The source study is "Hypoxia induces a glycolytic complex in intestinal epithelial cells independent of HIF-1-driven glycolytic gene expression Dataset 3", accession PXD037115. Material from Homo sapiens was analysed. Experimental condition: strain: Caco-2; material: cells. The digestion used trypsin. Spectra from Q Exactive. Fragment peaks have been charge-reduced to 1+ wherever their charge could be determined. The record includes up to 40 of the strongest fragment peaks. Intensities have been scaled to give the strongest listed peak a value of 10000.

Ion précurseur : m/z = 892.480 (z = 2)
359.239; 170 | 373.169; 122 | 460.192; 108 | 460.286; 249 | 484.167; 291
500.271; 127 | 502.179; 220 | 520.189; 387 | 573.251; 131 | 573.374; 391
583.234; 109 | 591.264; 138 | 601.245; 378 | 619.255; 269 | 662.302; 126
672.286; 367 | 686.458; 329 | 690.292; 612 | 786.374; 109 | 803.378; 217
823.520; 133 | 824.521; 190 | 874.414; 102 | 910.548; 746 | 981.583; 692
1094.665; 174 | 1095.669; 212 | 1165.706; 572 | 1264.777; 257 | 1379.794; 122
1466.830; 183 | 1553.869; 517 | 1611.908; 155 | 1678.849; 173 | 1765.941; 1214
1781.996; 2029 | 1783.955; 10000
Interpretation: ETSSDVALASHILTALR - 99%
Mods: none
Theoretical neutral mass: 1782.9476 Da
Bond coverage: 13 of 16
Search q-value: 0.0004
Protein: DNA fragmentation factor subunit alpha (DFFA, O00273)
Position in protein: 230-246
Observed mass: 1782.945 Da
Annotated peaks:
359.24,y3+
373.17,internal-SDVA
460.29,y4+
502.18,b5-H2O+
520.19,b5+
573.37,y5+
591.26,a6+
601.25,b6-H2O+
619.26,b6+
662.30,a7+
672.29,b7-H2O+
686.46,y6+
690.29,b7+
803.38,b8+
823.52,y7+
874.41,b9+
910.55,y8+
981.58,y9+
1094.67,y10+
1095.67,y10+ iso1
1165.71,y11+
1264.78,y12+
1379.79,y13+
1466.83,y14+
1553.87,y15+
1783.96,p+